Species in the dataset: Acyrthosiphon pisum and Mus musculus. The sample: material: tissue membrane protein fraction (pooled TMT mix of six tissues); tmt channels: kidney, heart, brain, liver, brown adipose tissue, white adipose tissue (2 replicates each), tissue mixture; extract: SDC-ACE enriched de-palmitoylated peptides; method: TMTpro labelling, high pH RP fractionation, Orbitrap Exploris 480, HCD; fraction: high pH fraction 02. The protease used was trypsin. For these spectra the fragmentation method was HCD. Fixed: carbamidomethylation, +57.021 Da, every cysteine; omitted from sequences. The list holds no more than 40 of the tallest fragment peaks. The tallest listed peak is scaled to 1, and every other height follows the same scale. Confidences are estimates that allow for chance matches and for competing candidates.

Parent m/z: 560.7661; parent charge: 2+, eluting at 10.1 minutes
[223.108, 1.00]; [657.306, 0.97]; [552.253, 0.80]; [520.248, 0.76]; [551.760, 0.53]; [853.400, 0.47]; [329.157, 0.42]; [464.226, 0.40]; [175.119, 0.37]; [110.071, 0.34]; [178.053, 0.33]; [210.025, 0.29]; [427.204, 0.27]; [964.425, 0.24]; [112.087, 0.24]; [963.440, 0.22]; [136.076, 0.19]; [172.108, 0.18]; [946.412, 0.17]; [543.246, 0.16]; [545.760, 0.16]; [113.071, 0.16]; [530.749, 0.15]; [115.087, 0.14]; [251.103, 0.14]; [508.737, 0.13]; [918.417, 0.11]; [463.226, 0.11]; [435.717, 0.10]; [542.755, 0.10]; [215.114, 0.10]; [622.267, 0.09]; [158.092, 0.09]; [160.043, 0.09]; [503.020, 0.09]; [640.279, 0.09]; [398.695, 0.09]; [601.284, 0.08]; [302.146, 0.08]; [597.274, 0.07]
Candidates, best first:
1. SYGRHGSGSGR (almost certain)
Mods: none; Calculated mass: 1119.5170 Da; Precursor mass error: +0.6 ppm; Backbone bonds with an ion: 5 of 10; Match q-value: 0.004; Organism: Homo sapiens; Order not shown by the fragments: S1-Y2, G3-R4, S7-G10
Fragment assignments: 110.071 (immonium H), 112.087 (immonium R-17), 136.076 (immonium Y), 158.092 (y1-17), 175.119 (y1), 215.114 (y2-17), 223.108 (a2), 251.103 (b2), 302.146 (y3-17), 329.157 (y7^2), 398.695 (y8-17^2), 427.204 (y9-17^2), 435.717 (y9^2), 463.226 (y5), 464.226 (b4), 508.737 (y10-17^2), 520.248 (y6), 551.760 (precursor-18^2), 552.253 (precursor-17^2), 601.284 (b5), 640.279 (y7-17), 657.306 (y7), 853.400 (y9-17), 918.417 (a10), 946.412 (b10)